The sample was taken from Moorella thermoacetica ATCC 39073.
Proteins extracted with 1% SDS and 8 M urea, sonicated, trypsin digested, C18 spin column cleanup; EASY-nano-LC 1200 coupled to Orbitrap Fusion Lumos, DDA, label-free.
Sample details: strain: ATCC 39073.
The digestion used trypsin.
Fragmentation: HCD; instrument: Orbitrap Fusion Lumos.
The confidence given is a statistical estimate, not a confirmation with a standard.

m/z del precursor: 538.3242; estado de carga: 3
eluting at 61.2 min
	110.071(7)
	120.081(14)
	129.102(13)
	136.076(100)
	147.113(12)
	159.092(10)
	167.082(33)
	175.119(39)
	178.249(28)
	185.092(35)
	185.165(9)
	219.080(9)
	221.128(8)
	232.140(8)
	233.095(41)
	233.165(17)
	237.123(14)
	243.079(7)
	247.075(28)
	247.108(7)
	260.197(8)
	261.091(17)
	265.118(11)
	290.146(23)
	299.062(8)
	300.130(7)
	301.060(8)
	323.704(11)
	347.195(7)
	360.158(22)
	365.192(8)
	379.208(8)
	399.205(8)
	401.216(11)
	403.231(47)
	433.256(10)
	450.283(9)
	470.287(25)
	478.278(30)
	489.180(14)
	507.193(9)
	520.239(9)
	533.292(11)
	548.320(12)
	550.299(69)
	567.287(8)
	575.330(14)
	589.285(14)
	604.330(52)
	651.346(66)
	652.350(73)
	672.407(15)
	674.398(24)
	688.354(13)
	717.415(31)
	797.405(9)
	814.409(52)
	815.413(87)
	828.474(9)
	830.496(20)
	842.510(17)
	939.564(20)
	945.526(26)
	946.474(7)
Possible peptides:
1) LGAHVPVPGINNAILK: probable, 90%
Monoisotopic mass: 1611.9461 Da
Share of listed intensity explained: 15%
Cleavages seen: 9 of 15
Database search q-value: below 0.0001
Observed mass: 1611.951 Da
Matched peaks: b5 = 478.278 | y9^2 = 470.287 | b7 = 674.398 | y9 = 939.564 | y8 = 842.510 | y6 = 672.407 | b6 = 575.330 | y1-H2O = 129.102 | y1 = 147.113 | b9 = 828.474 | a5 = 450.283 | b4 = 379.208 | y2 = 260.197 | imm H = 110.071
Another precursor seems to contribute: MDLIASVAEK, charge 2, m/z 538.79; its peaks: b2 = 247.075 | y3 = 347.195 | b3 = 360.158 | y5 = 533.292 | y6 = 604.330 | y7 = 717.415 | y8 = 830.496 | y9 = 945.526